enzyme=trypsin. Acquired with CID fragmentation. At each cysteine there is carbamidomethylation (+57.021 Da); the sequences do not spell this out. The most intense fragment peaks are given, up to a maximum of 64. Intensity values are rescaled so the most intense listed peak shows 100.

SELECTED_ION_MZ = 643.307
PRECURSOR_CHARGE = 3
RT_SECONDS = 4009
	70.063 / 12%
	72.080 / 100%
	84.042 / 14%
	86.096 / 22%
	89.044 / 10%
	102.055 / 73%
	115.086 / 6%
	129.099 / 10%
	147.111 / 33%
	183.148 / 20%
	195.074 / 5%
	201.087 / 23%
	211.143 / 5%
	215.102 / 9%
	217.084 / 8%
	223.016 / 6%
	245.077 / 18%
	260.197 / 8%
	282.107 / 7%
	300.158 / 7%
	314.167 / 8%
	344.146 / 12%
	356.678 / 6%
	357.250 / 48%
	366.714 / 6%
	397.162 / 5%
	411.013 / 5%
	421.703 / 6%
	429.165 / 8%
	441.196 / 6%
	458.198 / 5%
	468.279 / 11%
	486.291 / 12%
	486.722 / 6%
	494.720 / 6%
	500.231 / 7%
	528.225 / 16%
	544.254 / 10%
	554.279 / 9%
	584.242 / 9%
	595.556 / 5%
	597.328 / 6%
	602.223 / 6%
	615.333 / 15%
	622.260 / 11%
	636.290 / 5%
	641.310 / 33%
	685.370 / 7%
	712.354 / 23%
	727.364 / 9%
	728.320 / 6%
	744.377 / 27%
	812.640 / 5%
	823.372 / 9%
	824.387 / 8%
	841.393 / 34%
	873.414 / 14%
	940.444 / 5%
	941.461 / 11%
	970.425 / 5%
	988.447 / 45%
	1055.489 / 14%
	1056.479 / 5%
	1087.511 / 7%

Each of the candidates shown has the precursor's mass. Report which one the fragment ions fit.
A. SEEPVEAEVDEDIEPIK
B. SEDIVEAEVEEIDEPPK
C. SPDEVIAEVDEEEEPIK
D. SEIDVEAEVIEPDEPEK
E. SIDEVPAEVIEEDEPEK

The answer is SPDEVIAEVDEEEEPIK, option C.

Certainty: 99%
Peak assignments: y1+ +K at 147.111, y2+ +I at 260.197, y3+ +P at 357.250, y4+ +E at 486.291, y5+ +E at 615.333, y6+ +E at 744.377, y7+ +E at 873.414, y8+ +D at 988.447, y8++ at 494.720, y9+ +V at 1087.511, y9++ at 544.254, b4+ at 429.165, b5+ +V at 528.225, b6+ +I at 641.310, b7+ +A at 712.354, b8+ +E at 841.393, b9+ +V at 940.444, b10+ +D at 1055.489, y4-H2O+ at 468.279, y5-H2O+ at 597.328, y6-NH3+ at 727.364, y8-H2O+ at 970.425, b3-H2O+ at 282.107, b8-H2O+ at 823.372, a5+ at 500.231, internal-PI-CO at 183.148, internal-AE at 201.087, internal-PI at 211.143, internal-VD at 215.102, internal-DE at 245.077, internal-DEV at 344.146, internal-PDEV at 441.196, internal-PDEVI at 554.279, imm P at 70.063, imm V at 72.080, imm L/I at 86.096, imm E at 102.055